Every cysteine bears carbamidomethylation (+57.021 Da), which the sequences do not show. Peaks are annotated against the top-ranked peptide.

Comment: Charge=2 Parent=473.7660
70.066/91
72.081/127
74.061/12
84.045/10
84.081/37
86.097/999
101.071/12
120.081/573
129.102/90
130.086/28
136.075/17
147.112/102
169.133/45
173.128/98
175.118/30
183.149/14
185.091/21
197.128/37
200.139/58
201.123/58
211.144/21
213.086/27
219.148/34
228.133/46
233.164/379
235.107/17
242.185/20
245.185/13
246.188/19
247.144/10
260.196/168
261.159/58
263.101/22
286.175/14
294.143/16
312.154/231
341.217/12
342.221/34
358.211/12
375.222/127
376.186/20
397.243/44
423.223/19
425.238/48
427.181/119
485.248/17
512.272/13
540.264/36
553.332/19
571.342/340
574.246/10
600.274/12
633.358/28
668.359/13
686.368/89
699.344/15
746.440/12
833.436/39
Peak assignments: [(147.112, "y1 +K"), (260.196, "y2 +L"), (375.222, "y3 +D"), (571.342, "y5 +PV"), (286.175, "y5++"), (686.368, "y6 +D"), (833.436, "y7 +F"), (261.159, "b2 +LF"), (376.186, "b3 +D"), (129.102, "y1-H2O"), (130.086, "y1-NH3"), (242.185, "y2-H2O"), (553.332, "y5-H2O"), (668.359, "y6-H2O"), (233.164, "a2"), (169.133, "internal PV-CO"), (185.091, "internal DP-CO"), (197.128, "internal PV"), (213.086, "internal DP"), (235.107, "internal FD-CO"), (263.101, "internal FD"), (312.154, "internal DPV"), (425.238, "internal PVDL"), (427.181, "internal DPVD"), (70.066, "immonium P"), (72.081, "immonium V"), (84.081, "immonium K-NH3"), (86.097, "immonium L/I"), (120.081, "immonium F")]
Top hit: LFDPVDLK, confident
PTMs: none
Explained intensity: 84%
Cleavages seen: 6 of 7
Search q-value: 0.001

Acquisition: The sample originates from Phaeodactylum tricornutum. Sample details: material: cells. enzyme=trypsin. Data were collected on Q Exactive Plus.